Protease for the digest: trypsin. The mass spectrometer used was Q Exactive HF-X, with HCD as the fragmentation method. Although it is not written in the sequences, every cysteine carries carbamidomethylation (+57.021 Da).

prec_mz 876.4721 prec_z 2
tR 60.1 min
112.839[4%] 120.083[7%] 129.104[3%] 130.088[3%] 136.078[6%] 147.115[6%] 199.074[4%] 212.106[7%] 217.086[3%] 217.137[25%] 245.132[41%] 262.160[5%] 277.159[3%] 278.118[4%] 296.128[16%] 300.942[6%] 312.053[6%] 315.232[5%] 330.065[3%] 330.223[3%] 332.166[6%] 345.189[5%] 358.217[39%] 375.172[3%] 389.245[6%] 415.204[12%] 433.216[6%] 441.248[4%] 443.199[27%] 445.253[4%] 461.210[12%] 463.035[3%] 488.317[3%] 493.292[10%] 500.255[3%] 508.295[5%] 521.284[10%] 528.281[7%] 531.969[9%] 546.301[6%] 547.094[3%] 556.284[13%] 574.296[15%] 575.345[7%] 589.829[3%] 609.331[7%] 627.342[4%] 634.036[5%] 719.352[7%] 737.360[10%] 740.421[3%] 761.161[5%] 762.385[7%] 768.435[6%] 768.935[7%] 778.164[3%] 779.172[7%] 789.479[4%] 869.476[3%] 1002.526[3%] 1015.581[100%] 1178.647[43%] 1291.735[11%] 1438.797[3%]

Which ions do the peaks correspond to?
120.083: immonium F, 129.104: y(1)-H2O, 130.088: y(1)-NH3, 136.078: immonium Y, 147.115: y(1), 199.074: b(2)-H2O, 217.086: b(2), 217.137: internal PF-CO, 245.132: internal PF, 277.159: internal LY, 296.128: b(3)-H2O, 332.166: internal SPF, 358.217: internal PFL, 389.245: y(3), 433.216: a(4), 443.199: b(4)-H2O, 445.253: internal SPFL, 461.210: b(4), 488.317: y(4), 508.295: y(9) 2+, 521.284: internal PFLY, 546.301: a(5), 556.284: b(5)-H2O, 574.296: b(5), 575.345: y(5), 589.829: y(10) 2+, 627.342: internal PETLSV, 719.352: b(6)-H2O, 737.360: b(6), 768.435: y(13) 2+, 768.935: y(13) 2+ iso1, 789.479: y(7), 1015.581: y(9), 1178.647: y(10), 1291.735: y(11), 1438.797: y(12)

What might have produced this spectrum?
ESPFLYPETLSVLEK
Reliability: 99%

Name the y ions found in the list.
y1, y3, y4, y5, y7, y9, y10, y11, y12 and y13.

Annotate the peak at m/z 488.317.
The annotation at m/z 488.317 is y(4), which stands for the last 4 residues (VLEK), charge 1+.

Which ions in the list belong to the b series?
b2, b4, b5 and b6.

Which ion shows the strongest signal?
Peak m/z 1015.581 -> y(9): the last 9 residues (PETLSVLEK), charge 1+.